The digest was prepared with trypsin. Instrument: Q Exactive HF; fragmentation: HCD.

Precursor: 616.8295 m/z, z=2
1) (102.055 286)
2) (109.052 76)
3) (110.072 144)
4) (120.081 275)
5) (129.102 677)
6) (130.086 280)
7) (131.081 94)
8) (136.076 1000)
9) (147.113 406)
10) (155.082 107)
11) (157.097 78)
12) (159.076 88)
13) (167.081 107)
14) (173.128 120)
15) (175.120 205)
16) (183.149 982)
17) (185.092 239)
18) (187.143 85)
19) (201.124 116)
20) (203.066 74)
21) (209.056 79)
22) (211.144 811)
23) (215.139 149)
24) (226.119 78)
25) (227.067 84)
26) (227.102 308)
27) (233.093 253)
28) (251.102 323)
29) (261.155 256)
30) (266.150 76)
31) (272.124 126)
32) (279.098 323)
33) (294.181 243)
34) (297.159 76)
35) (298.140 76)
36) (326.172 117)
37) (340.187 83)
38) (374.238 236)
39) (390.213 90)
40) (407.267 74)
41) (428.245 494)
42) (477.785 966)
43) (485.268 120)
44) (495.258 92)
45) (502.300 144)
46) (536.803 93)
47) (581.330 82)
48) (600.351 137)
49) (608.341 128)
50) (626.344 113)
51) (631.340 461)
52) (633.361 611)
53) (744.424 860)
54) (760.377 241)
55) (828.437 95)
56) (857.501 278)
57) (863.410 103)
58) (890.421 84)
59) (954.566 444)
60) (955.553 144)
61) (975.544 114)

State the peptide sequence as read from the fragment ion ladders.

A precursor at m/z 616.8295 with charge 2+ means a neutral mass of 1231.644 Da.

Reading from the C-terminal end, the y series starts at water plus a proton (19.018):
y1 147.113: +128.095 = K
y? 261.155: +114.042 = a gap consistent with N, or G + G
y? 374.238: +113.083 = L/I
y? 502.300: +128.062 = Q
y? 631.340: +129.040 = E
y? 744.424: +113.084 = L/I
y? 857.501: +113.077 = L/I
y? 954.566: +97.065 = P
Last y ion to MH+: 278.09 = a gap that could be D + Y, or M + M(+15.99)

These singly charged ions give only part of the sequence: <gap 278.09>PLLEQL<gap 114.042>K. Any L could be I.

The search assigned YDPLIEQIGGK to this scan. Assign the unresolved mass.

278.09 Da is YD, whose residues add up to 278.090.
114.042 Da is GG, whose residues add up to 114.043.
Its calculated mass is 1231.645 Da, and the precursor gives 1231.644.

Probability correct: 99%
Labelled peaks: y1 +K 147.113 | y3 +GG 261.155 | y4 +I 374.238 | y5 +Q 502.300 | y6 +E 631.340 | y7 +I 744.424 | y8 +L 857.501 | y9 +P 954.566 | y9++ 477.785 | b2 +YD 279.098 | y1-H2O 129.102 | y1-NH3 130.086 | y5-NH3 485.268 | a2 251.102 | int PL-CO 183.149 | int PL 211.144 | int DPL 326.172 | int PLIEQ 581.330 | imm(E) 102.055 | imm(Y) 136.076